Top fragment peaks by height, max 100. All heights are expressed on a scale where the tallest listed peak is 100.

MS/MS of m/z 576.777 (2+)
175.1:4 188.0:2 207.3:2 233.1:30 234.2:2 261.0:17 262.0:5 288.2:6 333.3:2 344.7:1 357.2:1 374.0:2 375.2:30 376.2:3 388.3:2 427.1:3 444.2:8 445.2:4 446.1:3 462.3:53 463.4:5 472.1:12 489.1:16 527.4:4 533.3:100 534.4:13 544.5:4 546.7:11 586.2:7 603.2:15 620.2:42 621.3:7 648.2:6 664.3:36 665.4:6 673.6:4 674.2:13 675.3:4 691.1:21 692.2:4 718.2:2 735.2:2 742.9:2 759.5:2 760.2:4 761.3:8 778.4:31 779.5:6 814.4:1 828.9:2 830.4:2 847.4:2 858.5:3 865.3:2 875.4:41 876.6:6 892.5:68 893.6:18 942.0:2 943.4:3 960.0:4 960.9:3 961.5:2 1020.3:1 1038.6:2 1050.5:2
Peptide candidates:
1. [Delta:H(2)C(2)]-SFNNMASSLR, 85%
Intensity explained: 85%
Bond coverage: 7 of 9
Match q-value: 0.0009
Taxon: Bacillus subtilis
Precursor neutral mass: 1151.539 Da
Residues whose order the peaks leave open: S1-F2
Peaks accounted for: 175.1 -> y1, 288.2 -> y2, 462.3 -> y4, 533.3 -> y5, 664.3 -> y6, 778.4 -> y7, 892.5 -> y8, 261.0 -> b2, 489.1 -> b4, 620.2 -> b5, 691.1 -> b6, 865.3 -> b8, 444.2 -> y4-H2O, 875.4 -> y8-NH3, 472.1 -> b4-NH3, 603.2 -> b5-NH3, 674.2 -> b6-NH3, 847.4 -> b8-H2O, 233.1 -> a2, 375.2 -> y3 or b3, 463.4 -> y4 M+1, 534.4 -> y5 M+1, 621.3 -> b5 M+1, 665.4 -> y6 M+1, 675.3 -> b6-NH3 M+1, 692.2 -> b6 M+1, 779.5 -> y7 M+1, 876.6 -> y8-NH3 M+1, 893.6 -> y8 M+1

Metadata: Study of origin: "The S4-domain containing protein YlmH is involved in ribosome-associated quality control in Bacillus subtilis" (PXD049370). The origin of the sample is Bacillus subtilis subsp. subtilis str. 168. Experimental condition: strain: 168; material: cells; medium: LB; extract: anti-FLAG affinity pull-down, in-gel tryptic digest. The protease here was trypsin. The experiment used Q Exactive Plus as its mass spectrometer. Fragment masses are of low resolution, good to about 0.5 m/z.